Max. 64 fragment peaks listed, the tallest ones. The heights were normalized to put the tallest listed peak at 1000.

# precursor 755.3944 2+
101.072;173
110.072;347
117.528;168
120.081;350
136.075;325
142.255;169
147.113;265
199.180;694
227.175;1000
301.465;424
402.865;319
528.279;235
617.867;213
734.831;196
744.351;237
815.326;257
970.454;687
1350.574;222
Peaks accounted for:
147.113  y1
528.279  y4
744.351  y6
970.454  y8
227.175  b2
199.180  a2
120.081  Imm-F
136.075  Imm-Y
ID: LLVVDPETDAYFK
ID confidence: good, 90%
Lower-ranked matches: nothing close
PTMs: none
Theoretical neutral mass: 1508.7763 Da
Error: -1.3 ppm
Bonds covered: 5 of 12
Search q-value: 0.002
Observed mass: 1508.774 Da

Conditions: organism=Sus scrofa domesticus. The digestion used trypsin. MS instrument: Q Exactive HF | fragmentation: HCD.